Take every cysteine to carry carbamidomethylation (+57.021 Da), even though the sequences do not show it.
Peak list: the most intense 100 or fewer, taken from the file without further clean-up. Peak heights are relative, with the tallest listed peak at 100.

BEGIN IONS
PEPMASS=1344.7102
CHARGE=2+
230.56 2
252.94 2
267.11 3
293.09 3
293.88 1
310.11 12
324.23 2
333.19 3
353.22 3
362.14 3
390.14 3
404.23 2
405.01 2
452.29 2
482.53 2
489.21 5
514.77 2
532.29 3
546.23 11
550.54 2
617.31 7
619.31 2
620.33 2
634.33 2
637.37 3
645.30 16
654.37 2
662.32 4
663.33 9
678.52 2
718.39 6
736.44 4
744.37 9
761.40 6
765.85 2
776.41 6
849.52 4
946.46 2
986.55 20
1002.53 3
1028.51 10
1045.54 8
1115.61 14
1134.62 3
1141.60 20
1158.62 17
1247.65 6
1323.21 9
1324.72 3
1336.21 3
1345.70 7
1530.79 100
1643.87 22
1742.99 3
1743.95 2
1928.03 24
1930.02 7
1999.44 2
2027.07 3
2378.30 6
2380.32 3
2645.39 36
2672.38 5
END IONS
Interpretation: (carb)-HEPVGVVGQVIPWNFPLLMQAWK - 90%
Error: +0.5 ppm
Explained intensity: 59%
Cleavages seen: 13 of 22
Protein: Aldehyde dehydrogenase domain-containing protein (NEMVEDRAFT_v1g179476, A7RLS5)
Neutral mass: 2687.406 Da
Ions assigned:
- 333.19: y2
- 404.23: y3
- 532.29: y4
- 663.33: y5
- 776.41: y6
- 986.55: y8
- 1247.65: y10
- 1530.79: y12
- 1643.87: y13
- 1928.03: y16
- 2027.07: y17
- 310.11: b2
- 662.32: b6
- 761.40: b7
- 946.46: b9
- 1045.54: b10
- 1158.62: b11
- 1028.51: b10-NH3
- 1141.60: b11-NH3
- 634.33: a6
- 1336.21: parent-NH3 2+
- 324.23: internal-PLL
- 353.22: internal-PVGV
- 452.29: internal-PVGVV
- 654.37: internal-PLLMQA

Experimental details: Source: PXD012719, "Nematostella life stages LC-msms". The sample is from Nematostella vectensis. Proteins were digested with trypsin. Spectra were acquired on Q Exactive. Fragments with a clear isotope pattern were recalculated as singly charged ions.